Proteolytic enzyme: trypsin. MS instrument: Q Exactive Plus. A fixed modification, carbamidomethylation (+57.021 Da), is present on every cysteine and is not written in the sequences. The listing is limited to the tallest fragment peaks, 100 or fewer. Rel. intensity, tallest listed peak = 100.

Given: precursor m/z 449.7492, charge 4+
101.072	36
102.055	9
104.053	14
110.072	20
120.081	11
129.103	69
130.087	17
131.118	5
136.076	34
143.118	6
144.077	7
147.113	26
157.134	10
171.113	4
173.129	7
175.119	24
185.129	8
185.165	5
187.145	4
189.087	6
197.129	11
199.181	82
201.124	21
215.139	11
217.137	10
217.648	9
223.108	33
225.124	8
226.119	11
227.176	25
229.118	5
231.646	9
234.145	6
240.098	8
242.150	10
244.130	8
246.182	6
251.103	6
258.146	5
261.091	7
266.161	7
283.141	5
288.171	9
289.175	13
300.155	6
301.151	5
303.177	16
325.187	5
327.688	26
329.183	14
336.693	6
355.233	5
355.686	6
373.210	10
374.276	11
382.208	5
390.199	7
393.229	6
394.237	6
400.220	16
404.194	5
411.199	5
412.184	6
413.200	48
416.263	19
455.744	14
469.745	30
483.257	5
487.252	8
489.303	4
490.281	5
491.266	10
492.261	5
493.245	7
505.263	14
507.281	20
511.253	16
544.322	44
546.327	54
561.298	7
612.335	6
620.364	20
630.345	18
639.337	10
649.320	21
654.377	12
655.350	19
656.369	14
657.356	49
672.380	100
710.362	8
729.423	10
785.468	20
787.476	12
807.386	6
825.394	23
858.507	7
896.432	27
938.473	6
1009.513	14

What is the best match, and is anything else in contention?
#1 HKLMEADIAIQGDKVK (very high, 99%)

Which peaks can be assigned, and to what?
101.072 Q immonium, 102.055 E immonium, 104.053 M immonium, 110.072 H immonium, 129.103 y1-H2O, 130.087 y1-NH3, 147.113 y1, 246.182 y2, 266.161 b2, 300.155 internal ADI, 301.151 internal GDK, 329.183 y6-NH3^2, 355.686 b6^2, 374.276 y3, 394.237 y7^2, 400.220 internal GDKV, 404.194 b7-H2O^2, 413.200 b7^2, 469.745 b8^2, 489.303 y4, 505.263 b9^2, 546.327 y5, 639.337 b5, 656.369 y6-H2O, 657.356 y6-NH3, 710.362 b6, 787.476 y7, 807.386 b7-H2O, 825.394 b7, 858.507 y8, 938.473 b8, 1009.513 b9